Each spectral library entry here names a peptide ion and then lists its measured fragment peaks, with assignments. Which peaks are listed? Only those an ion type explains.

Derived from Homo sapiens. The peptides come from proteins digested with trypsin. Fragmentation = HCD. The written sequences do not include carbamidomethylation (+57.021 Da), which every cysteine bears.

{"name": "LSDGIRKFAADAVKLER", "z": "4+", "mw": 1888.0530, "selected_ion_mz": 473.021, "x": [102.055,120.081,173.128,175.119,201.123,273.173,358.226,417.245,525.310,545.336,563.650,563.984,592.664,644.406,715.443,830.470,901.505], "I": [205,999,458,493,283,97,211,391,575,696,178,357,977,297,85,192,167], "annotation": ["imm(E)","imm(F)","a(2)","y(1)","b(2)","y(4)++","y(6)++","y(3)","y(14)+++","y(4)","y(15)+++","y(15)+++ 13C","y(16)+++","y(5)","y(6)","y(7)","y(8)"]}
Confidence in the match: firm, 99%